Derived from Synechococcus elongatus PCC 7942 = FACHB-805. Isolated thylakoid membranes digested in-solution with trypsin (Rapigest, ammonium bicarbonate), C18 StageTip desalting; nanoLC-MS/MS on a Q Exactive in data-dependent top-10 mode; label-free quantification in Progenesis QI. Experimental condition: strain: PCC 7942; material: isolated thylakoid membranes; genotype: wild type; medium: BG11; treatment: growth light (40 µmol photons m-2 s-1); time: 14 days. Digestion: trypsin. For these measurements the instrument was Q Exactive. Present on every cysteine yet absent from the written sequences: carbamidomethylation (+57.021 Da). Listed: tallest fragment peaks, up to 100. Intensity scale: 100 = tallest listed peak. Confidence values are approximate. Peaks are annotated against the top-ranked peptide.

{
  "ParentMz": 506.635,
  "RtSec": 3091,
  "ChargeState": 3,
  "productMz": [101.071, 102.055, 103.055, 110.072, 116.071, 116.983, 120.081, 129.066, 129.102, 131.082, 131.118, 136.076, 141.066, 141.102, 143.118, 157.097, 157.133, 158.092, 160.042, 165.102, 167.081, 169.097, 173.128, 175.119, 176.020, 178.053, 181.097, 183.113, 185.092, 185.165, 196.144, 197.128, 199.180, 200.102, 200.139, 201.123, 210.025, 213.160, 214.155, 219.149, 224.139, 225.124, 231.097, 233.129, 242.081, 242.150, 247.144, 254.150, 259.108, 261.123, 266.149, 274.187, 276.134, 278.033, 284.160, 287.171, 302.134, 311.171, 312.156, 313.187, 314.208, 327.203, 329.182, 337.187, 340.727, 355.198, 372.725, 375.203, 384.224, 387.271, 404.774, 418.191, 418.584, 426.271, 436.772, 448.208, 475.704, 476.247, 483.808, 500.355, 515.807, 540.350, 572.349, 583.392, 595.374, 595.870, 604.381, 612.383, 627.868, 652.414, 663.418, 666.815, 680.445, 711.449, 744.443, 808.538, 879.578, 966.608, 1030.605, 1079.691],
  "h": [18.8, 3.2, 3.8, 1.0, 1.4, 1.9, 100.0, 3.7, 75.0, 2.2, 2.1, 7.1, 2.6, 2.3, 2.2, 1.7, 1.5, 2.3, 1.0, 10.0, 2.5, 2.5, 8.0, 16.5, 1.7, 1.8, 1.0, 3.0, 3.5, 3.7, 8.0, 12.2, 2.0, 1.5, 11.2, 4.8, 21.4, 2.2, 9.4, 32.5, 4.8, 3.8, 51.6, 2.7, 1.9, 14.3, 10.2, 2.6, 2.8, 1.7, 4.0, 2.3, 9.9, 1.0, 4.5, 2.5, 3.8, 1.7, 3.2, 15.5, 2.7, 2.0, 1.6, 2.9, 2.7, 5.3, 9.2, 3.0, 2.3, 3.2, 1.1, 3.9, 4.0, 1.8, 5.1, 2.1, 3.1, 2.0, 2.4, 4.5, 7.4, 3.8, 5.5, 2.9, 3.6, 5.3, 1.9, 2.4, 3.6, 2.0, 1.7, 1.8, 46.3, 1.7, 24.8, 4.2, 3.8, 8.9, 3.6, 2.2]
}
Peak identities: 175.119 = y1 | 274.187 = y2 | 387.271 = y3 | 500.355 = y4 | 744.443 = y6 | 372.725 = y6^2 | 436.772 = y7^2 | 1030.605 = y9 | 515.807 = y9^2 | 572.349 = y10^2 | 247.144 = b2 | 375.203 = b3 | 158.092 = y1-17 | 583.392 = y5-64 | 680.445 = y6-64 | 340.727 = y6-64^2 | 808.538 = y7-64 | 404.774 = y7-64^2 | 879.578 = y8-64 | 966.608 = y9-64 | 483.808 = y9-64^2 | 1079.691 = y10-64 | 540.350 = y10-64^2 | 627.868 = y11-17^2 | 219.149 = a2 | 287.171 = internal SAK | 311.171 = internal QLS-18 | 329.182 = internal QLS | 384.224 = internal SAKP | 476.247 = internal FQLS | 101.071 = immonium Q | 120.081 = immonium F
Possible peptides:
1. VFQLSAKPM(+15.99)LLVR, probability 0.99
Modified residues: oxidation on M9
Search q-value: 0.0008
Precursor neutral mass: 1516.883 Da
Order taken from the database: V1-F2, S5-A6, P8-M9